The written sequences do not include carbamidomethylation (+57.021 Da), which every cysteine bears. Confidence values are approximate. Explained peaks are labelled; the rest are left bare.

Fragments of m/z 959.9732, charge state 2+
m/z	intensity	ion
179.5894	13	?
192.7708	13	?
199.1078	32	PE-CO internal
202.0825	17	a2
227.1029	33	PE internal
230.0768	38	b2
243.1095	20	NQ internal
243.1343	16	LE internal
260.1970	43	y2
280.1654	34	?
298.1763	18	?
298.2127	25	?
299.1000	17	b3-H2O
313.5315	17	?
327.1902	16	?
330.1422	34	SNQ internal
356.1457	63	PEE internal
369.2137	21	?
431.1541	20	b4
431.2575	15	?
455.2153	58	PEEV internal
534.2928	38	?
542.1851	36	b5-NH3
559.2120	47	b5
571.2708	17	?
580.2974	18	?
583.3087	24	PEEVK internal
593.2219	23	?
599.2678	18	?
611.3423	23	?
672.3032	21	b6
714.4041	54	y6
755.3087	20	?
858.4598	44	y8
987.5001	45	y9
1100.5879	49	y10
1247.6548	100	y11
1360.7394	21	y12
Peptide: DNSNQIFLEGSPEEVKL
Probability correct: 99%
Theoretical neutral mass: 1917.9320 Da | Explained intensity: 72% | Cleavages seen: 9 of 16 | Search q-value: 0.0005 | Source protein: K Homology domain-containing protein (vgln-1, Q17832) | Residues: 386-402 | Species: Caenorhabditis elegans | Stretches of unproven order: D1-N2, S3-N4, G10-S11, P12-V15, K16-L17

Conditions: Organism(s): Caenorhabditis elegans. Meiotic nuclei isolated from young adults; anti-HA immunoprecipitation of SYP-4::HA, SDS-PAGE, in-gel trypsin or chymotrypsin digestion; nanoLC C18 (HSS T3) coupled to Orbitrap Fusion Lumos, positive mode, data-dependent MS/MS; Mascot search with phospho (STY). The sample: strain: syp-4::ha(ie29); gfp::cosa-1(meIs8); genotype: HA-tagged SYP-4, GFP-tagged COSA-1; material: meiotic nuclei from germline; time: young adult (48 hours after L1); medium: peptone-enriched nematode growth medium with E. coli OP50; treatment: bait: anti-HA antibody (SYP-4::HA); extract: anti-HA immunoprecipitation, in-gel digestion. Enzyme used for proteolysis: chymotrypsin.